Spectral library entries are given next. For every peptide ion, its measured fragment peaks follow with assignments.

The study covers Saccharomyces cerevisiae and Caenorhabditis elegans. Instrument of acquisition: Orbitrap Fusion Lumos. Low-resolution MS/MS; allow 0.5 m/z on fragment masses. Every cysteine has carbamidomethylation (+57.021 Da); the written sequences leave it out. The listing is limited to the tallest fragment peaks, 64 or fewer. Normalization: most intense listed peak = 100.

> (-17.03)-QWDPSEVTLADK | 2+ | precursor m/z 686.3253
130.09 65
136.04 55
147.10 46 y1+
157.14 28
159.05 23 immonium W
166.99 26
169.05 21
171.19 32
173.18 20
175.10 33
183.11 26
185.15 44
187.11 21
199.15 100
200.14 19
201.17 26
211.11 20
215.20 22
224.04 57
227.09 44
229.13 26
231.13 27
233.10 19
240.17 23
260.11 19
262.11 38 y2+
270.10 43 a2+
282.15 27
283.17 52
284.17 27
296.23 45
298.15 34 b2+
300.03 21
311.14 36
312.12 28
314.17 27
324.34 17
325.24 19
333.18 25 y3+
347.18 26
376.09 19
385.14 33 a3+
387.22 23
401.27 23
403.08 33
404.11 32
411.14 21
413.12 31 b3+
427.34 23
445.14 20
446.27 33 y4+
458.16 27
480.25 22 y9++
482.19 21 a4+
483.40 18
496.18 23
519.32 21
547.27 58 y5+
646.36 32 y6+
775.45 25 y7+
829.46 28
862.46 51 y8+
959.55 21 y9+
960.60 19
Confidence in the match: 0.99